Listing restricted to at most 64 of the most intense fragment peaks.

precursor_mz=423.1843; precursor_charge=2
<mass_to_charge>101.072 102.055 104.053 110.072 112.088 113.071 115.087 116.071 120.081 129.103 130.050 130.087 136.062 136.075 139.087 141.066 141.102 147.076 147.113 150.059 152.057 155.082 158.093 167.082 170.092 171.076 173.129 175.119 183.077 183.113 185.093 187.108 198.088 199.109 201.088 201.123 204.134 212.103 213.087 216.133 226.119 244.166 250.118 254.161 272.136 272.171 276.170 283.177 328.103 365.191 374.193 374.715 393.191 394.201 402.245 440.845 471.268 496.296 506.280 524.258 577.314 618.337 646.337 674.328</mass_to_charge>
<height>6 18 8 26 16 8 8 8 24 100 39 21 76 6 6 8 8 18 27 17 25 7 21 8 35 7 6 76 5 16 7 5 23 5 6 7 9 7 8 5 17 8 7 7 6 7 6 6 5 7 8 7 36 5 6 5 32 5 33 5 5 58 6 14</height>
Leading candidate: TS(ph)ALSMR 90% / T(ph)SALSMR 5%
The site of the modification is ambiguous.
PTMs: phosphorylation on S2 | Chemical formula: C30H57N10O14PS | Monoisotopic mass: 844.3514 Da | Error: +3.1 ppm | Backbone bonds with an ion: 4 of 6
Assigned peaks, taking the likeliest candidate: 104.05: imm M, 112.09: imm R-17, 158.09: y(1)-17, 171.08: b(2)-98, 175.12: y(1), 374.19: prec-98^2, 393.19: y(3), 394.20: y(3) isotope, 506.28: y(4), 577.31: y(5), 646.34: y(6)-98

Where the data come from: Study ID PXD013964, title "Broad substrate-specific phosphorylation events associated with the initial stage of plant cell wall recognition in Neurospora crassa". The specimen is from Neurospora crassa. Spectrometer: Q Exactive.